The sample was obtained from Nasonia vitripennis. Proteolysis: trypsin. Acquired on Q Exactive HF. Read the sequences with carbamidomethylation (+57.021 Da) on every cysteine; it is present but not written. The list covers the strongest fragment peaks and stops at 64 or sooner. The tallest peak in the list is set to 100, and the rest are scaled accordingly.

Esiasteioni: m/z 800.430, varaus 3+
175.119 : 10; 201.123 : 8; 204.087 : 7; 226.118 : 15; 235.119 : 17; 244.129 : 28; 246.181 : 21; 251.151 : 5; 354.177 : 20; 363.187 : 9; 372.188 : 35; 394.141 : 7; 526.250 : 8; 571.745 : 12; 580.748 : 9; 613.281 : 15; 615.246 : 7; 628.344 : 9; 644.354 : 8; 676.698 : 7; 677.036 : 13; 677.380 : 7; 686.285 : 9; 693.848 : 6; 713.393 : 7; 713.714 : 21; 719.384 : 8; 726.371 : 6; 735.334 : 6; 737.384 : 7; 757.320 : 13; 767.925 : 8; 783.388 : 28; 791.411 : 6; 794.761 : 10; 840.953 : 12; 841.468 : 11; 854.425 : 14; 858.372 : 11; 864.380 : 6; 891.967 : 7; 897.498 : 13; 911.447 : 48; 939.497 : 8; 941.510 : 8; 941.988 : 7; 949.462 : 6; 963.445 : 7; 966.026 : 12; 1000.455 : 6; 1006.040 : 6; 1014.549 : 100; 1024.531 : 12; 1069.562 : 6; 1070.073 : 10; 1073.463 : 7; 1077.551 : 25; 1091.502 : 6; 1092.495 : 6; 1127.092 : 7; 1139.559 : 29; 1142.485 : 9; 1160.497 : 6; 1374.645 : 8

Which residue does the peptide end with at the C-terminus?
K = lysine.

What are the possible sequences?
DKQPHLYTLVVRPDNTFEVK (99%)

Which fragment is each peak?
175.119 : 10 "?"; 201.123 : 8 "?"; 204.087 : 7 "?"; 226.118 : 15 "b2-H2O"; 235.119 : 17 "int(PH)"; 244.129 : 28 "b2"; 246.181 : 21 "y2"; 251.151 : 5 "int(HL)"; 354.177 : 20 "b3-H2O"; 363.187 : 9 "?"; 372.188 : 35 "b3"; 394.141 : 7 "?"; 526.250 : 8 "?"; 571.745 : 12 "?"; 580.748 : 9 "?"; 613.281 : 15 "?"; 615.246 : 7 "?"; 628.344 : 9 "?"; 644.354 : 8 "?"; 676.698 : 7 "y17(3+)"; 677.036 : 13 "y17(3+)+i"; 677.380 : 7 "?"; 686.285 : 9 "?"; 693.848 : 6 "?"; 713.393 : 7 "?"; 713.714 : 21 "?"; 719.384 : 8 "b6"; 726.371 : 6 "?"; 735.334 : 6 "?"; 737.384 : 7 "y6"; 757.320 : 13 "?"; 767.925 : 8 "?"; 783.388 : 28 "?"; 791.411 : 6 "?"; 794.761 : 10 "parent-NH3(3+)"; 840.953 : 12 "y14(2+)"; 841.468 : 11 "?"; 854.425 : 14 "?"; 858.372 : 11 "?"; 864.380 : 6 "?"; 891.967 : 7 "?"; 897.498 : 13 "y15(2+)"; 911.447 : 48 "?"; 939.497 : 8 "b16(2+)"; 941.510 : 8 "?"; 941.988 : 7 "?"; 949.462 : 6 "y8"; 963.445 : 7 "?"; 966.026 : 12 "y16(2+)"; 1000.455 : 6 "?"; 1006.040 : 6 "y17-NH3(2+)"; 1014.549 : 100 "y17(2+)"; 1024.531 : 12 "?"; 1069.562 : 6 "?"; 1070.073 : 10 "y18-NH3(2+)"; 1073.463 : 7 "?"; 1077.551 : 25 "b18(2+)"; 1091.502 : 6 "?"; 1092.495 : 6 "?"; 1127.092 : 7 "b19(2+)"; 1139.559 : 29 "?"; 1142.485 : 9 "?"; 1160.497 : 6 "?"; 1374.645 : 8 "?"
Likely also present: SDQHFAATTNSVDLGAGLSYTDK/3 at m/z 800.04, with y3 = 363.187 | y4 = 526.250 | y5 = 613.281 | b6 = 686.285 | y6 = 726.371 | y7 = 783.388 | y8 = 854.425 | b8 = 858.372 | y9 = 911.447 | y10 = 1024.531 | b10 = 1073.463 | y11 = 1139.559 | b11 = 1160.497